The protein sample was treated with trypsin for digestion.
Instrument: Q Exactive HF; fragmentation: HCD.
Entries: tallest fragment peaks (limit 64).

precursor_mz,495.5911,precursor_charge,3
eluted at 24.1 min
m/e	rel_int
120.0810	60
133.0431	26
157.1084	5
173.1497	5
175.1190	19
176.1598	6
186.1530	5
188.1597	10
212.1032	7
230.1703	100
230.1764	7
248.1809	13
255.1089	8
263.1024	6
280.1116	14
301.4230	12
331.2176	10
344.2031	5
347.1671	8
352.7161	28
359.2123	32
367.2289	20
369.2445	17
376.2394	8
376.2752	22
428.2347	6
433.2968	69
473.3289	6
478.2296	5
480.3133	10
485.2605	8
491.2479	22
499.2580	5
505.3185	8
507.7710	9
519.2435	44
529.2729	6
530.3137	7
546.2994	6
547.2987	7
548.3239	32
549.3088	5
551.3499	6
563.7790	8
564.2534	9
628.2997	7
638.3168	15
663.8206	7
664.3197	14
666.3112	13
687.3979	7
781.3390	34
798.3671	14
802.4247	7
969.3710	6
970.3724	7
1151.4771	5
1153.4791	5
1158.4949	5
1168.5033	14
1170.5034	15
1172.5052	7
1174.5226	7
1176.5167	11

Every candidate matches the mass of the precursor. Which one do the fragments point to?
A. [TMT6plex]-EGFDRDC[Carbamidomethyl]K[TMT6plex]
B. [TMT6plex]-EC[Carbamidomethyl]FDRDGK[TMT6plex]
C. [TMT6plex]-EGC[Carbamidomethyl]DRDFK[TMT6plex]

Result: B, [TMT6plex]-EC[Carbamidomethyl]FDRDGK[TMT6plex].

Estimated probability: 99%
Ion assignments:
F immonium 120.0810
C(cam) immonium 133.0431
cleaved tag 230.1703
internal-FD 263.1024
a1 331.2176
y4-NH3 2+ 344.2031
y4 2+ 352.7161
b1 359.2123
y1 376.2752
y2 433.2968
a2 491.2479
b2 519.2435
y3-H2O 530.3137
y3 548.3239
y7 2+ 563.7790
a3 638.3168
b3 666.3112
y4-NH3 687.3979
b4 781.3390
y5-NH3 802.4247